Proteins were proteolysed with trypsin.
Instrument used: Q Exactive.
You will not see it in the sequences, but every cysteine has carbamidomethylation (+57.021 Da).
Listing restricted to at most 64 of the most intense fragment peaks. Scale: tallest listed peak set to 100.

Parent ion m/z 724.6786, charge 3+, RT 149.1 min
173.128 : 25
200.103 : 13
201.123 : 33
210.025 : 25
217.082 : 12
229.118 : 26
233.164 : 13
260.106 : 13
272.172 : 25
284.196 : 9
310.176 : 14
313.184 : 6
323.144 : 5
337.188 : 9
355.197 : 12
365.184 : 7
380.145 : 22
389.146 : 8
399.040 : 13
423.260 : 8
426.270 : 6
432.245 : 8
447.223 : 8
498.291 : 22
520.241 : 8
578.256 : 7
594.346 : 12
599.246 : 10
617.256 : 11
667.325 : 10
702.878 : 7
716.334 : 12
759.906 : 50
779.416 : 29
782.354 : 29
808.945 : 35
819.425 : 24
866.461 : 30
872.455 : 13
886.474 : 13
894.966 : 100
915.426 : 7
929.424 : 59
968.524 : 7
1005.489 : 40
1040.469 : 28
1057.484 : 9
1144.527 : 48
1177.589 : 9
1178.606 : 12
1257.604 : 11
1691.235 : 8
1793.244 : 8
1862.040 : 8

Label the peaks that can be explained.
310.176 y2 | 423.260 y3 | 667.325 y5 | 782.354 y6 | 929.424 y7 | 1057.484 y8 | 1144.527 y9 | 1257.604 y10 | 229.118 b2 | 617.256 b5 | 716.334 b6 | 915.426 b8 | 1040.469 y8-NH3 | 520.241 y8-H2O(2+) | 599.246 b5-H2O | 201.123 a2 | 389.146 MQE internal

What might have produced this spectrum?
EVMQEVAQLSQFDDELYK - 99%

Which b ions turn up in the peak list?
b2, b5, b6 and b8.

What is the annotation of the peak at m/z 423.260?
The peak at m/z 423.260 belongs to y3, i.e. the last 3 residues (LYK), charge 1+.